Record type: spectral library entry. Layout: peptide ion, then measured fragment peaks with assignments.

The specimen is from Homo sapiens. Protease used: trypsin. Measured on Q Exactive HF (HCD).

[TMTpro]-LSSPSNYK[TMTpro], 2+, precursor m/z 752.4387
110.072	9	?
136.076	4	imm(Y)
149.300	3	?
173.150	5	?
179.170	9	?
230.171	23	?
233.181	43	?
299.135	4	internal PSN
305.215	45	whole tag
323.225	4	?
388.288	11	?
390.304	30	a(1)
418.299	65	b(1)
451.320	50	y(1)
477.337	4	a(2)
487.320	5	b(2)-H2O
505.331	41	b(2)
562.353	3	?
564.368	14	a(3)
574.353	15	b(3)-H2O
592.363	44	b(3)
608.305	3	?
614.384	24	y(2)
720.437	4	?
728.427	15	y(3)
743.433	6	precursor-H2O++
743.929	7	precursor-NH3++
748.454	4	a(5)
757.397	4	?
758.389	7	?
760.389	3	?
776.447	8	b(5)
815.461	7	y(4)
838.410	3	?
839.408	3	?
862.496	4	a(6)
872.494	5	?
890.492	23	b(6)
895.487	3	y(5)-NH3
912.513	70	y(5)
925.442	4	?
926.441	6	?
932.458	3	?
999.545	21	y(6)
1025.560	8	a(7)
1053.556	16	b(7)
1068.572	3	y(7)-H2O
1069.560	4	?
1071.569	5	?
1086.577	32	y(7)
1111.560	3	?
1120.587	3	?
1183.594	3	?
1199.662	10	?
1271.694	9	?
1274.702	6	?
1313.718	5	?
1324.717	4	?
1325.715	16	?
1331.735	7	?
1342.733	65	?
1343.732	100	?
1348.753	28	?
1349.751	51	?
How sure: 0.99